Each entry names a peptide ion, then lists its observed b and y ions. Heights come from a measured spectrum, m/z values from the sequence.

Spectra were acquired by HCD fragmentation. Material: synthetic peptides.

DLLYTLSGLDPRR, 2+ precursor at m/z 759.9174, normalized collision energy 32
175.119   20 "y1+"
229.118   22 "b2+"
342.202   22 "b3+"
357.206   1 "y6++"
400.722   1 "y7++"
428.273   100 "y3+"
457.264   2 "y8++"
505.266   5 "b4+"
507.788   3 "y9++"
543.300   2 "y4+"
589.320   10 "y10++"
606.313   8 "b5+"
645.862   7 "y11++"
656.384   1 "y5+"
702.404   23 "y12++"
713.405   3 "y6+"
719.397   3 "b6+"
800.437   8 "y7+"
806.429   2 "b7+"
863.451   2 "b8+"
913.521   5 "y8+"
976.535   2 "b9+"
1014.569   8 "y9+"
1091.562   3 "b10+"
1177.632   6 "y10+"
1290.716   1 "y11+"
1344.716   2 "b12+"

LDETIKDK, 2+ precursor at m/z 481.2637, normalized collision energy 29
147.113   29 "y1+"
229.118   56 "b2+"
262.140   18 "y2+"
358.161   4 "b3+"
367.208   19 "y6++"
390.235   29 "y3+"
424.722   44 "y7++"
459.209   6 "b4+"
503.319   24 "y4+"
604.366   37 "y5+"
815.415   7 "b7+"
848.436   100 "y7+"

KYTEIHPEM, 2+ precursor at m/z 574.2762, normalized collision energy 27
150.058   10 "y1+"
279.101   6 "y2+"
292.166   13 "b2+"
376.154   100 "y3+"
386.703   5 "b6++"
435.229   3 "b7++"
499.751   44 "b8++"
510.229   2 "y8++"
513.213   16 "y4+"
522.256   5 "b4+"
626.297   12 "y5+"
635.340   9 "b5+"
755.339   18 "y6+"
772.399   81 "b6+"
856.387   66 "y7+"
1019.450   67 "y8+"

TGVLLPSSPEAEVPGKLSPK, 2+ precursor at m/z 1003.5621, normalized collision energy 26
244.166   3 "y2+"
258.145   16 "b3+"
331.198   5 "y3+"
371.229   49 "b4+"
484.313   58 "b5+"
626.351   2 "y12++"
726.451   27 "y7+"
755.430   11 "b8+"
761.909   100 "y15++"
818.451   27 "y16++"
825.519   5 "y8+"
874.993   13 "y17++"
954.562   2 "y9+"
981.525   2 "b10+"
1025.599   5 "y10+"
1251.694   28 "y12+"
1280.673   8 "b13+"
1338.726   5 "y13+"
1425.758   5 "y14+"
1522.811   71 "y15+"

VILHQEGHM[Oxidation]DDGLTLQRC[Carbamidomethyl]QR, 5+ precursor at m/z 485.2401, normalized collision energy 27
175.119   6 "y1+"
213.160   27 "b2+"
321.171   7 "y7+++"
374.188   16 "y5++"
430.730   30 "y6++"
481.253   100 "y7++"
503.570   8 "y12+++"
549.256   42 "y13+++"
566.306   64 "y9++"
568.263   27 "y14+++"
611.277   19 "y15+++"
623.820   27 "y10++"
653.964   36 "y16+++"
674.801   37 "b12++"
681.333   37 "y11++"
699.650   80 "y17+++"
731.343   7 "b13++"
737.344   10 "y18+++"
754.851   24 "y12++"